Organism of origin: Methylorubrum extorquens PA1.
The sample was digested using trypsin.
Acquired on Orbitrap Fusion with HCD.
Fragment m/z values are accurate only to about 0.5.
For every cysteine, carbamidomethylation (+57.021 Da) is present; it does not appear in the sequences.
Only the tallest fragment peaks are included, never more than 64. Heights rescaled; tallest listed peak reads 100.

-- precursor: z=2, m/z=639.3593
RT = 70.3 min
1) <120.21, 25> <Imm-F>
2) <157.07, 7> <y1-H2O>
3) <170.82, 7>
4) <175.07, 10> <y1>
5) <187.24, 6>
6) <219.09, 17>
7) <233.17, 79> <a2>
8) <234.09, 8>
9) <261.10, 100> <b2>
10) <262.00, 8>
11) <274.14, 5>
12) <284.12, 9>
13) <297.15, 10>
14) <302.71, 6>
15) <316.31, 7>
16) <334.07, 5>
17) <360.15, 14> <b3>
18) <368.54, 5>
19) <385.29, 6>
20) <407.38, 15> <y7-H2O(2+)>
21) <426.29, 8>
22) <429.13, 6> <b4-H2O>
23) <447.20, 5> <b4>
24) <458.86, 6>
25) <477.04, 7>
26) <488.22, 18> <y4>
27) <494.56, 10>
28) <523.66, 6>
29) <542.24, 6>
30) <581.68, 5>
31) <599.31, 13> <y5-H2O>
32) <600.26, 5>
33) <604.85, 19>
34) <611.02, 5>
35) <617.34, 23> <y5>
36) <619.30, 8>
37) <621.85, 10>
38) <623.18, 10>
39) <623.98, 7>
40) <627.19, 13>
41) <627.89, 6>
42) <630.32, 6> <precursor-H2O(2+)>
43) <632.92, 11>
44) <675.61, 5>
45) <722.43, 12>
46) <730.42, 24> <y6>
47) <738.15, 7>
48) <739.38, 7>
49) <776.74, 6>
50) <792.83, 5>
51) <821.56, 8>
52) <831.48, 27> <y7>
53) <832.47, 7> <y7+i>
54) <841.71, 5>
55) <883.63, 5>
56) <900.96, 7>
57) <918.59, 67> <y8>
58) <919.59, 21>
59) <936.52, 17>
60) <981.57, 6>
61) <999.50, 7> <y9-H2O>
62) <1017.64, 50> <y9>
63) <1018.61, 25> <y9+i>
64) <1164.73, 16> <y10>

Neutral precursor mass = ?
1276.704 Da, the result of (m/z minus 1.00728) times 2.

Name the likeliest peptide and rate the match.
#1 IFVSTIEEAIR (99%)

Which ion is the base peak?
The peak at m/z 261.10 is the ion b2, which here means the first 2 residues (IF), charge 1+.

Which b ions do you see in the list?
b2, b3 and b4.